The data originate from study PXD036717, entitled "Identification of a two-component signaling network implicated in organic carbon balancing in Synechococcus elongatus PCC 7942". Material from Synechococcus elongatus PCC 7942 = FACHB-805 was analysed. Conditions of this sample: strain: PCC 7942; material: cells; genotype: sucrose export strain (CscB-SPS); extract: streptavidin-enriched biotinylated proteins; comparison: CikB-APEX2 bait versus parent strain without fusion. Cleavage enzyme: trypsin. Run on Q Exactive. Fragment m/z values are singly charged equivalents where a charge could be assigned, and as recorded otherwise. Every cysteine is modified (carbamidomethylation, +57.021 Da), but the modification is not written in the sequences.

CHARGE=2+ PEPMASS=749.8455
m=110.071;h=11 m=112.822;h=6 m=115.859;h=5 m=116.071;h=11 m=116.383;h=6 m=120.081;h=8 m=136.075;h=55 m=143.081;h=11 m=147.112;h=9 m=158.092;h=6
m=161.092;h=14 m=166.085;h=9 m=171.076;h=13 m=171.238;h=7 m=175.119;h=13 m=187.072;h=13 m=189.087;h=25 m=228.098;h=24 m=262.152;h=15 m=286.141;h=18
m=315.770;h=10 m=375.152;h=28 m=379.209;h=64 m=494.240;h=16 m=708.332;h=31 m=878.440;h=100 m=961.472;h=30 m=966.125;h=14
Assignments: 175.119 -> y1 +R, 379.209 -> y3 +FG, 494.240 -> y4 +D, 708.332 -> y6 +DV, 878.440 -> y8 +GI, 189.087 -> b2 +ST, 375.152 -> b4 +GE, 158.092 -> y1-NH3, 961.472 -> y9-CH4SO, 171.076 -> b2-H2O, 228.098 -> b3-H2O, 161.092 -> a2, 187.072 -> internal-GE, 286.141 -> internal-GEV, 120.081 -> immonium F
Ranked matches:
#1 STGEVM(ox)GIDVDFGR (firm, 99%)
PTMs: oxidation on M6
Chemical formula: C62H99N17O24S
Theoretical neutral mass: 1497.6770 Da
Mass error: -0.3 ppm
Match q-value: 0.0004
Order taken from the database: S1-T2, G3-E4, V5-M6, G7-I8, D9-V10, F12-G13